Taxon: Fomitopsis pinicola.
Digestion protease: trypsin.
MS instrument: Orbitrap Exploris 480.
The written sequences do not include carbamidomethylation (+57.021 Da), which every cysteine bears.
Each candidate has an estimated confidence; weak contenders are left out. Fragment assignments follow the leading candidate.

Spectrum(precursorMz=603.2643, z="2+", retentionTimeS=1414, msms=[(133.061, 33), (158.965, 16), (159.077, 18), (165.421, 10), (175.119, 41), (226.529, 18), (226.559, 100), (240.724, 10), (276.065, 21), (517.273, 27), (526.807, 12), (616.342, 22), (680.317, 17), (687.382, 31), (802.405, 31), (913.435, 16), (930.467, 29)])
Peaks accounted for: 175.12 [y1]; 802.41 [y8]; 687.38 [y7]; 930.47 [y9]; 517.27 [y5]; 616.34 [y6]; 276.07 [b2]; 913.44 [y9-NH3]
Possible identities:
* DCQDAVEAAAR: 99%
PTMs: only the fixed ones
Monoisotopic mass: 1204.5143 Da
Precursor mass error: -0.2 ppm
Explained intensity: 48%
Bond coverage: 6 of 10